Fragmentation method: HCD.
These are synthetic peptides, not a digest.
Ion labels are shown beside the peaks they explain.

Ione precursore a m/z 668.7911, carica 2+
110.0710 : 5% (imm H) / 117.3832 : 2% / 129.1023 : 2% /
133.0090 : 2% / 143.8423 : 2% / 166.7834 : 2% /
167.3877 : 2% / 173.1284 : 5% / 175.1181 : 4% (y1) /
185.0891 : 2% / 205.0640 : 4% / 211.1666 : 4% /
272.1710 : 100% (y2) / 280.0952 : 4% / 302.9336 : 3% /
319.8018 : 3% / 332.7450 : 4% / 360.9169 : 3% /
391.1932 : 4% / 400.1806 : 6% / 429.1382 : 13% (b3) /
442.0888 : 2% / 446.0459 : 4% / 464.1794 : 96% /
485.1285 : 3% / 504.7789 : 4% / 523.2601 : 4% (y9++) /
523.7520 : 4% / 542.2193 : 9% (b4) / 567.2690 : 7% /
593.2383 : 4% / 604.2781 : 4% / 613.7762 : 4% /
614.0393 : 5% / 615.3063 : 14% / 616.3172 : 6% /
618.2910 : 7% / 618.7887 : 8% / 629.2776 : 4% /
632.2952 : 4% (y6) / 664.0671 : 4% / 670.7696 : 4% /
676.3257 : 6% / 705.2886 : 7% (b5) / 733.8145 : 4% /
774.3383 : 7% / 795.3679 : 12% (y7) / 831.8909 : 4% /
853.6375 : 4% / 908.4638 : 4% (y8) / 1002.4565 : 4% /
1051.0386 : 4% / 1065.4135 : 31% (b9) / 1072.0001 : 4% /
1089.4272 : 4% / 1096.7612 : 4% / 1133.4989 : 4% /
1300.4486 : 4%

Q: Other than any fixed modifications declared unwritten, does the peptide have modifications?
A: Yes. To be listed: carbamidomethylation on C2.

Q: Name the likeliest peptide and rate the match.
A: MC(+57.02)HLYSSADPR - 0.99